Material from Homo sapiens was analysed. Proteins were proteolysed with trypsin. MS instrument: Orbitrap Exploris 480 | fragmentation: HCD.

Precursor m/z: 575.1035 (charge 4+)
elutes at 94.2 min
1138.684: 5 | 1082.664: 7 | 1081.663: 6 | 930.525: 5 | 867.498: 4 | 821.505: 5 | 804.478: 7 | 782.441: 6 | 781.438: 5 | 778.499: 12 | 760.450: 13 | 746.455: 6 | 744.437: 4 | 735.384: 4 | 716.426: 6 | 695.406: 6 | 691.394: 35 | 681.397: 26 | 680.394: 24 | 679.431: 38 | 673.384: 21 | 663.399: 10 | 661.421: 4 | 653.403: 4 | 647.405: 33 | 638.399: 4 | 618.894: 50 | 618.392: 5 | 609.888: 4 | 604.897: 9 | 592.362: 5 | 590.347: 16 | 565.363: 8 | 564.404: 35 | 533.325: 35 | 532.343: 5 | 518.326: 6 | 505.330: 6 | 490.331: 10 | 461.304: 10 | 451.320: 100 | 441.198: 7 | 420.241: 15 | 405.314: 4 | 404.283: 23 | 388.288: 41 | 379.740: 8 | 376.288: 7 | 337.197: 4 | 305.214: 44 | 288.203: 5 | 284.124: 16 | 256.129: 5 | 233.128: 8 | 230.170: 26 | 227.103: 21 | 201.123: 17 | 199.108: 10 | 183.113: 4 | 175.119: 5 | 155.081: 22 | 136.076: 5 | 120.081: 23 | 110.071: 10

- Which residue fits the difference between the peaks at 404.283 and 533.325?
  The match is glutamate (E): gap 129.042, residue mass 129.043.

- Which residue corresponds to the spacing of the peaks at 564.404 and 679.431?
  Gap: 115.027 | Match: aspartate (D) | Residue mass: 115.027

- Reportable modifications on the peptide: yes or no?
  Modified: yes (a TMTpro tag on the N-terminus, a TMTpro tag on K6 and a TMTpro tag on K13).

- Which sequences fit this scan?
  [TMTpro]-VEGTLK[TMTpro]GPEVDLK[TMTpro]
ID confidence: 0.99

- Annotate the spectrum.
  451.320: y1, 618.894: b6^2, 305.214: tag ion, 679.431: y3, 691.394: b4, 533.325: b2, 564.404: y2, 647.405: b7^2, 404.283: b1, 155.081: int(GP), 227.103: int(PE), 673.384: b4-H2O, 284.124: int(GPE), 590.347: b3, 760.450: b9^2, 778.499: y4, 663.399: a4, 199.108: int(PE-CO), 490.331: int(K[TMTpro]G), 441.198: int(PEVD), 804.478: b5, 376.288: a1, 716.426: int(K[TMTpro]GPE), 505.330: a2, 609.888: b6-H2O^2, 638.399: b7-H2O^2, 867.498: b11^2, 661.421: y3-H2O

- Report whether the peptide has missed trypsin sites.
  1: after K6.

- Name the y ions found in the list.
  y1, y2, y3 and y4.